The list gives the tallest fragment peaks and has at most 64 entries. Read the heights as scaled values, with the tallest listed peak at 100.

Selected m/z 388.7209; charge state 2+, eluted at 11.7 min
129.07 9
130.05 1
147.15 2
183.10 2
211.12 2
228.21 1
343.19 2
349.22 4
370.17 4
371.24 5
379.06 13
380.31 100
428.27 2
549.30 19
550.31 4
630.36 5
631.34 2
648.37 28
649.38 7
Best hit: KVAEAMK
Assignment confidence: confident
PTMs: none | Molecular formula: C33H61N9O10S | Calculated monoisotopic mass: 775.4262 Da | Mass error: +1.3 ppm | Matched intensity: 36% | Backbone bonds with an ion: 4 of 6 | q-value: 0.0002 | Observed mass: 775.427 Da
Ion assignments:
129.07 9 y(1)-H2O
130.05 1 unassigned
147.15 2 y(1)
183.10 2 unassigned
211.12 2 unassigned
228.21 1 b(2)
343.19 2 unassigned
349.22 4 y(3)
370.17 4 unassigned
371.24 5 unassigned
379.06 13 unassigned
380.31 100 unassigned
428.27 2 b(4)
549.30 19 y(5)
550.31 4 y(5) iso1
630.36 5 unassigned
631.34 2 unassigned
648.37 28 y(6)
649.38 7 y(6) iso1

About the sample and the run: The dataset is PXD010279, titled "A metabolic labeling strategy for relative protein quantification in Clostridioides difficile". Derived from Clostridioides difficile 630. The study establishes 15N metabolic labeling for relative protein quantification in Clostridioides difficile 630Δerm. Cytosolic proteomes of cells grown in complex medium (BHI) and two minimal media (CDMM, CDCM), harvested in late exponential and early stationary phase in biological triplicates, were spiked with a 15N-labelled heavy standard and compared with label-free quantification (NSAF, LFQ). Recorded for this sample: strain: 630Δerm; material: cells; extract: cytosolic protein fraction; medium: brain heart infusion (BHI) complex medium; time: late exponential phase; internal standard: 15N-labelled cells grown on 15N-CDCM. The enzyme used for digestion was trypsin. Run on LTQ Orbitrap Velos, fragmented with CID. Fragment m/z values are accurate only to about 0.5.